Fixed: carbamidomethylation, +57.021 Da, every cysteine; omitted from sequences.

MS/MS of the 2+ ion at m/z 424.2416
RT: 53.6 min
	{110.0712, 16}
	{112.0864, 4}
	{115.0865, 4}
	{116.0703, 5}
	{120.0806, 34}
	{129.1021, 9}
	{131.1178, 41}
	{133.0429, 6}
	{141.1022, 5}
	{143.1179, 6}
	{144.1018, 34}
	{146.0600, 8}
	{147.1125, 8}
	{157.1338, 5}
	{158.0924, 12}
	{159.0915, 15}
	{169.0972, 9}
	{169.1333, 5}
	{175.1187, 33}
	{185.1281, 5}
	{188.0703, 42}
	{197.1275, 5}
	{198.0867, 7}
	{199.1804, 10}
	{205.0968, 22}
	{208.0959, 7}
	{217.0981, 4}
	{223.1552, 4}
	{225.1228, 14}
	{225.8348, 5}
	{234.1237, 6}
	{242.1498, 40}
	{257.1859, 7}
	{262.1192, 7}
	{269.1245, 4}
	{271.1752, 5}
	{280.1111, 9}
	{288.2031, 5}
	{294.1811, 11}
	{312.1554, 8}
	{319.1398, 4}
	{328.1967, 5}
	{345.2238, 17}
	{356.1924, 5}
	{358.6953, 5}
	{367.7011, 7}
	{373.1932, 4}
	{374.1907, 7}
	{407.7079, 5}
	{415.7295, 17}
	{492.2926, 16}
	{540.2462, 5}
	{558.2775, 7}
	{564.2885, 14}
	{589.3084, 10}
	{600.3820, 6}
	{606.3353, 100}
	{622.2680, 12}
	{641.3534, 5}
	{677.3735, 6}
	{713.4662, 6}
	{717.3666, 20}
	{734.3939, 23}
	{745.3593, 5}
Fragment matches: 112.0864 is immonium R-NH3, 120.0806 is immonium F, 158.0924 is y1-NH3, 175.1187 is y1, 205.0968 is internal FG, 225.1228 is b2-NH3, 234.1237 is internal NF-CO, 242.1498 is b2, 262.1192 is internal NF, 271.1752 is y2-NH3, 288.2031 is y2, 319.1398 is internal NFG, 328.1967 is a3, 345.2238 is y3, 356.1924 is b3, 367.7011 is y6^2+, 415.7295 is precursor-NH3^2+, 492.2926 is y4, 589.3084 is y5-NH3, 606.3353 is y5, 717.3666 is y6-NH3, 734.3939 is y6
First choice: LQNFGLR - secure, 99%
Formula: C38H62N12O10
Calculated mass: 846.4712 Da
Bonds covered: 6 of 6
Species: Homo sapiens

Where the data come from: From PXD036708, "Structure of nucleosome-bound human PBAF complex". Source organism: Homo sapiens. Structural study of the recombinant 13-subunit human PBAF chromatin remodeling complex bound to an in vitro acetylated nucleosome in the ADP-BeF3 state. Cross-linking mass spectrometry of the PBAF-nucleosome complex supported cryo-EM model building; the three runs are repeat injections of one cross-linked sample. Sample conditions: strain: Expi293F; material: purified recombinant PBAF complex bound to acetylated nucleosome; treatment: DSS cross-linking with ADP-BeF3. The sample was digested using trypsin. Tandem mass spectra were obtained on Q Exactive by means of HCD fragmentation.